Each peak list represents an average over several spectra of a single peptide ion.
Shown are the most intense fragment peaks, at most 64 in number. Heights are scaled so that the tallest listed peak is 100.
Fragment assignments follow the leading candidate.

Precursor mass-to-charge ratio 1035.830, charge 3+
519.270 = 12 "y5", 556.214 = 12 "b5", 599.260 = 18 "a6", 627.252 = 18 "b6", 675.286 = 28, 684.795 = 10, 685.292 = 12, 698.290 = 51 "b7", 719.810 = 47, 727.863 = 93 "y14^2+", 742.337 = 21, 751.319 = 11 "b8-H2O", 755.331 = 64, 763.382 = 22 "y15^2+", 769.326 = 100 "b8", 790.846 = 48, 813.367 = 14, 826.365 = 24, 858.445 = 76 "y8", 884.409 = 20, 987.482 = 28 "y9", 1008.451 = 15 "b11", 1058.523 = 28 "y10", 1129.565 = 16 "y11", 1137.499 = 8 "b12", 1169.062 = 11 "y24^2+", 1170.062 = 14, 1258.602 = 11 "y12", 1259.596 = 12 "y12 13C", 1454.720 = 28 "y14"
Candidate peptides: {"EAEPEAAAPAAETEAAAAPVEAAEPEIAAETK": "probable, 90%"}
Formula: C132H209N33O53
Order taken from the database: E1-E5, P9-A11, T13-A17, P19-V20, P25-I27, A28-K32

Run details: Taxon: Zea mays. Fragmentation technique: CID.